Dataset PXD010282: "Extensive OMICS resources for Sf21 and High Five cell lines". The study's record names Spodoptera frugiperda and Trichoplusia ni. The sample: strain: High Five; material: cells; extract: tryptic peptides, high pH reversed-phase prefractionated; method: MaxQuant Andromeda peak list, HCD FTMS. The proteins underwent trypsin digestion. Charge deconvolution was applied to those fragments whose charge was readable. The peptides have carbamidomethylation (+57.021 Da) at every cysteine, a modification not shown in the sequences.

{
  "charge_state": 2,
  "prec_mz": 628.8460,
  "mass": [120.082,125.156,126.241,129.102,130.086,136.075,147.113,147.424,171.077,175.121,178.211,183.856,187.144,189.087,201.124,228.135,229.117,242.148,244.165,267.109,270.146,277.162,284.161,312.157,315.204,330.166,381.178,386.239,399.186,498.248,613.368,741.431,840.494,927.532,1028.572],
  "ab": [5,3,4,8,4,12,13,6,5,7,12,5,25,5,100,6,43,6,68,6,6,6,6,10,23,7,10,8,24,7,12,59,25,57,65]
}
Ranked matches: {"DLTSVQNLAAPK": 0.99}
Mods: none
Formula: C54H93N15O19
Precursor mass error: +0.2 ppm
Bonds covered: 9 of 11
Protein: Uncharacterized protein LOC113508942 isoform X1 (LOC113508942, A0A7E5X5Q3)
Position in protein: 1705-1716
Observed mass: 1255.677 Da
Order not shown by the fragments: D1-L2, N7-L8
Assigned peaks: {"y1": 147.113, "y2": 244.165, "y3": 315.204, "y4": 386.239, "y6": 613.368, "y7": 741.431, "y8": 840.494, "y9": 927.532, "y10": 1028.572, "b2": 229.117, "b3": 330.166, "y1-H2O": 129.102, "y1-NH3": 130.086, "b3-H2O": 312.157, "b4-H2O": 399.186, "b5-H2O": 498.248, "a2": 201.124, "int. TS-H2O": 171.077, "int. TS": 189.087, "int. VQ": 228.135}